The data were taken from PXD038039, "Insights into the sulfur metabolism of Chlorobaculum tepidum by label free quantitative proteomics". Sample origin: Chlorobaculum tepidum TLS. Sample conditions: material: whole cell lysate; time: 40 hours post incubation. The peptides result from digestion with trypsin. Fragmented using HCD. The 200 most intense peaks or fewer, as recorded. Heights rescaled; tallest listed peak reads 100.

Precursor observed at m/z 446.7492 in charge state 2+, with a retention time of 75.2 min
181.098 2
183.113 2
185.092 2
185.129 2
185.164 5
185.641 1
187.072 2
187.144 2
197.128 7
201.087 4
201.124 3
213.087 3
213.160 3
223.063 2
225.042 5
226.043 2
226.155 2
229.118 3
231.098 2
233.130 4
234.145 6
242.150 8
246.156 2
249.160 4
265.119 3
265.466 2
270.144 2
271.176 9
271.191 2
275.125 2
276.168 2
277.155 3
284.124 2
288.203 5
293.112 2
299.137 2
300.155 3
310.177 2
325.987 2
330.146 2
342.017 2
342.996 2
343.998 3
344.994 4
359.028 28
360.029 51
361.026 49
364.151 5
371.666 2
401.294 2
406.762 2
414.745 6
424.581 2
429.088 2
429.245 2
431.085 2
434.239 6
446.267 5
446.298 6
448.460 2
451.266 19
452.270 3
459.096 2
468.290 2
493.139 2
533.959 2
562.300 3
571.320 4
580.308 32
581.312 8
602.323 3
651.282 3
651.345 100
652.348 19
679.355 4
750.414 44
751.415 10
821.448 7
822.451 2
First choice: AAVAEYLR - confident
Chemical formula: C40H65N11O12 | Calculated mass: 891.4814 Da | Precursor error: +2.7 ppm | Backbone bonds with an ion: 6 of 7 | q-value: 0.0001 | Protein: Multidrug resistance protein, FusA/NodT family (CT1286, Q8KCX1) | Residues: 159-166 | Order not shown by the fragments: L7-R8
Fragment annotation: 201.09: AE internal, 242.15: b3, 249.16: YL-CO internal, 265.12: EY-CO internal, 271.18: y2-NH3, 277.16: YL internal, 288.20: y2, 293.11: EY internal, 300.16: VAE internal, 364.15: AEY internal, 434.24: y3-NH3, 451.27: y3, 452.27: y3 isotope, 562.30: y4-H2O, 580.31: y4, 581.31: y4 isotope, 651.35: y5, 652.35: y5 isotope, 750.41: y6, 751.42: y6 isotope, 821.45: y7, 822.45: y7 isotope